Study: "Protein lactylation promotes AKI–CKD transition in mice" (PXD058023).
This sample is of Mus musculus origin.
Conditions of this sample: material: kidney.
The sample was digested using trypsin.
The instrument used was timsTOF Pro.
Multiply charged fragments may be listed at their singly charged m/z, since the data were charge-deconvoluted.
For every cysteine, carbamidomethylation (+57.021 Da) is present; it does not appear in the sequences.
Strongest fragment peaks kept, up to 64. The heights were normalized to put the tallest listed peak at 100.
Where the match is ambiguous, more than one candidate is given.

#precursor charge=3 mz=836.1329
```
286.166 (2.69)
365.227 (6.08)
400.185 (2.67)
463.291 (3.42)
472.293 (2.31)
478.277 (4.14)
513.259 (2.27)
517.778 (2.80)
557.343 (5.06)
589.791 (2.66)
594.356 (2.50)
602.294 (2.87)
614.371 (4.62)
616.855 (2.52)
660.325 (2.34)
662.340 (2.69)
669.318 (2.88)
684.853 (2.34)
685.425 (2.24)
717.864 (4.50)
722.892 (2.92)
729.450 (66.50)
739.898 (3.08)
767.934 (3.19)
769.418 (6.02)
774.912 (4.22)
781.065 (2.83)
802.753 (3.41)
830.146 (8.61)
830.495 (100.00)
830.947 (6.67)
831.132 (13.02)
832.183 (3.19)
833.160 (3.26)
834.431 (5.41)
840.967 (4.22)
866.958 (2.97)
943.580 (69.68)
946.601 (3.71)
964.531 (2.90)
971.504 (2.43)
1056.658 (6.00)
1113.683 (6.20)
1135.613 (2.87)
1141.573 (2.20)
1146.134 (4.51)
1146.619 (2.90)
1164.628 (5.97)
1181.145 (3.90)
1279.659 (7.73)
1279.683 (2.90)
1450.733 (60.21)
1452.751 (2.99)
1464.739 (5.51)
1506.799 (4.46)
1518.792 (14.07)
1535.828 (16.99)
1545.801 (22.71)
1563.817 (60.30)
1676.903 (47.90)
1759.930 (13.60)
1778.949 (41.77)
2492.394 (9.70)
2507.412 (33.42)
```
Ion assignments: 729.450 is y6, 365.227 is y6²⁺, 830.495 is y7 +T, 943.580 is y8 +L, 472.293 is y8²⁺, 1056.658 is y9 +L, 1113.683 is y10 +G, 557.343 is y10²⁺, 614.371 is y11²⁺ +N, 478.277 is b5, 964.531 is b9, 1164.628 is b11 +SI, 1279.659 is b12 +D, 1450.733 is b14 +NG, 1563.817 is b15 +L, 1676.903 is b16 +L, 463.291 is y8-H2O²⁺, 1146.619 is b11-H2O, 1545.801 is b15-H2O, 1759.930 is b17-H2O, 830.146 is prec-H2O³⁺
Candidate: GIAVHPELFSIDNGLLTPTLK[Lactyl]AK
Probability correct: 0.40